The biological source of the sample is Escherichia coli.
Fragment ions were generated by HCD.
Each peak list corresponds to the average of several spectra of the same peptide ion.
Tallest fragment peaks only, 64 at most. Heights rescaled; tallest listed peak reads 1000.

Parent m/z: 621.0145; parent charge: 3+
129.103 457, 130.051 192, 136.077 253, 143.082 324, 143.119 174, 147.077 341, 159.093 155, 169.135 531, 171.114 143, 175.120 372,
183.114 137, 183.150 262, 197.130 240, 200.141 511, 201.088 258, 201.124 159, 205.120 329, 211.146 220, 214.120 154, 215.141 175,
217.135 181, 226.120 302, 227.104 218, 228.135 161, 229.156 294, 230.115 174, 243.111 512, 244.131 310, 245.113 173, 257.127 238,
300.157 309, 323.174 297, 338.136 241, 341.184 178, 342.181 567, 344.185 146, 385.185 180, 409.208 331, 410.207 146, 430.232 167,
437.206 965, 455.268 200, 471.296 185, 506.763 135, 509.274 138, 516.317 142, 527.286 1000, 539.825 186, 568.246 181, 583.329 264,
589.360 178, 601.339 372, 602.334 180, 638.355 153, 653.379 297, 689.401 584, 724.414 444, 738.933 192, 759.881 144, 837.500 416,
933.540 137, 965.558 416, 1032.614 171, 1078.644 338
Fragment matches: 175.120 y1, 516.317 y4, 653.379 y5, 724.414 y6, 837.500 y7, 965.558 y8, 1078.644 y9, 539.825 y9++, 589.360 y10++, 689.401 y12++, 738.933 y13++, 143.082 b1, 257.127 b2, 385.185 b3, 300.157 internal VAE, 342.181 internal NQV
Matches:
- (carb)-VNQVAEVLQLAHLLDR | 99%
PTMs: carbamylation on the N-terminus | Explained intensity: 29% | Backbone bonds with an ion: 12 of 15 | Organism: Escherichia coli | Order taken from the database: A5-E6, L13-D15